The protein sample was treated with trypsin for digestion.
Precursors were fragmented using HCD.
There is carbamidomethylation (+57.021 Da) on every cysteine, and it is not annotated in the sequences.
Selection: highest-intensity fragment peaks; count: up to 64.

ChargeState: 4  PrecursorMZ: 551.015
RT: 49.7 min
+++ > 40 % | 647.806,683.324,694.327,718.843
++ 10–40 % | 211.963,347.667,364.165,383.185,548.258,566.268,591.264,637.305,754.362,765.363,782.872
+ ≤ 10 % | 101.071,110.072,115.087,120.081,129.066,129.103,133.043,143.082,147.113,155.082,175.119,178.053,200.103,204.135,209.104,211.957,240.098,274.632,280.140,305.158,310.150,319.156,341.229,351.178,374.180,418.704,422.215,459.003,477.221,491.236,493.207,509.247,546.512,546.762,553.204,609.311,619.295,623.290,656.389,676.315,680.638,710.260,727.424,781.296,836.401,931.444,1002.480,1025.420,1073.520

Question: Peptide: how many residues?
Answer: It contains 23 residues.

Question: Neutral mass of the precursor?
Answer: By the relation M = (m/z − 1.00728) × 4, M is 2200.031 Da.

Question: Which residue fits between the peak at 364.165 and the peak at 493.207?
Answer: The residue matching the gap of 129.042 is glutamate (E), residue mass 129.043.

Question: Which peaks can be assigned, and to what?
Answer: {"y1 +K": 147.113, "y2 +G": 204.135, "y3 +C": 364.165, "y4 +E": 493.207, "y6 +CG": 710.260, "y7 +A": 781.296, "y9 +PF": 1025.420, "y10^2+ +R": 591.264, "y11^2+ +L": 647.806, "y12^2+ +A": 683.324, "y13^2+ +A": 718.843, "y14^2+ +A": 754.362, "y15^2+ +G": 782.872, "b2 +AH": 209.104, "b3 +A": 280.140, "b4 +A": 351.178, "b5 +A": 422.215, "b6 +S": 509.247, "b7 +G": 566.268, "b8 +A": 637.305, "b8^2+": 319.156, "b9 +G": 694.327, "b9^2+": 347.667, "b10 +A": 765.363, "b10^2+": 383.185, "b11 +A": 836.401, "b11^2+": 418.704, "y1-18": 129.103, "b6-18": 491.236, "b7-18": 548.258, "b7-18^2+": 274.632, "b8-18": 619.295, "b8-18^2+": 310.150, "b9-18": 676.315, "b10-18^2+": 374.180, "a8": 609.311, "precursor-18^4+": 546.512, "precursor-17^4+": 546.762, "int. GA-28": 101.071, "int. AA-28": 115.087, "int. GA": 129.066, "int. AA": 143.082, "int. AGA": 200.103, "int. ALR": 341.229, "imm H": 110.072, "imm F": 120.081, "imm C(cam)": 133.043}

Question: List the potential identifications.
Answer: AHAAASGAGAAALRPFACGECGK
ID confidence: firm

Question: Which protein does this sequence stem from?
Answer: Zinc finger protein 697 (ZNF697, Q5TEC3), residues 338 to 360.

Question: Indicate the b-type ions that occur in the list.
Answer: b2, b3, b4, b5, b6, b7, b8, b9, b10 and b11.